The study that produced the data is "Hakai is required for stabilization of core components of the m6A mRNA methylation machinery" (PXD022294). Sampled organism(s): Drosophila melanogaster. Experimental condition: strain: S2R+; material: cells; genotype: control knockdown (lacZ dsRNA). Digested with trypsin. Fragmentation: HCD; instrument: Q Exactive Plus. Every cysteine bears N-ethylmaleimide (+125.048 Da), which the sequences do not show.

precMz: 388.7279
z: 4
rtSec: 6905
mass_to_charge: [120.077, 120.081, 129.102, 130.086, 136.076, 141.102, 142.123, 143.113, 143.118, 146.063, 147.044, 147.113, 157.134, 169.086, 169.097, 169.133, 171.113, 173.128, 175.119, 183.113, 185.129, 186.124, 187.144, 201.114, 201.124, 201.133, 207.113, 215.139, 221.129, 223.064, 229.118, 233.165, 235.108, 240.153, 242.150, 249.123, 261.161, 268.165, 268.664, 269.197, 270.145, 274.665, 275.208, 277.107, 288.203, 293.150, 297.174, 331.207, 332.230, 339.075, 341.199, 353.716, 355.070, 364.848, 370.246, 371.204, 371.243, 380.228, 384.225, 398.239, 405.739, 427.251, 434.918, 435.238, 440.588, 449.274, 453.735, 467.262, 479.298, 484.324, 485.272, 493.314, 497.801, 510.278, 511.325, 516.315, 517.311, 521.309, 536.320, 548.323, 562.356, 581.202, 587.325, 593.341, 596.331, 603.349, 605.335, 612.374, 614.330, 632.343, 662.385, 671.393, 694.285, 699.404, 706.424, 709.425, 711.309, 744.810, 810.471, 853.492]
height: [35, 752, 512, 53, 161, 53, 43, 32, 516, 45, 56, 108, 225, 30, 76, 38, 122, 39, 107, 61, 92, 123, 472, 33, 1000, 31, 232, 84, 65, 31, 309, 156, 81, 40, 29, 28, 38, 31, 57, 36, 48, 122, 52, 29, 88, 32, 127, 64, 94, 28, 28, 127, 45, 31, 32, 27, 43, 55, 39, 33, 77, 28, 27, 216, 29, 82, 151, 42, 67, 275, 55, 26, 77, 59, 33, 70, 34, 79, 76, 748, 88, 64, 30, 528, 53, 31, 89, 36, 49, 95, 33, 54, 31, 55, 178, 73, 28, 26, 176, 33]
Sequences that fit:
1. TIKPATSFLGGFGKK (99%)
Chemical formula: C73H118N18O19 | Mass error: +0.3 ppm | Matched intensity: 34% | Cleavages seen: 12 of 14 | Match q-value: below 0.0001 | Measured neutral mass: 1550.882 Da
Fragment assignments: immonium F at 120.081; y1-18 at 129.102; y1-17 at 130.086; y1 at 147.113; a2 at 187.144; b2 at 215.139; y4(2+) at 240.153; y5(2+) at 268.664; int(PAT) at 270.145; y2 at 275.208; y6(2+) at 297.174; y3 at 332.230; b7-18(2+) at 341.199; y7(2+) at 353.716; parent-18(4+) at 384.225; int(KPAT) at 398.239; y8(2+) at 427.251; y4 at 479.298; b5-18 at 493.314; b5 at 511.325; y5 at 536.320; y6 at 593.341; y12-18(2+) at 596.331; y12(2+) at 605.335; b6 at 612.374; b7 at 699.404; y7 at 706.424; y8 at 853.492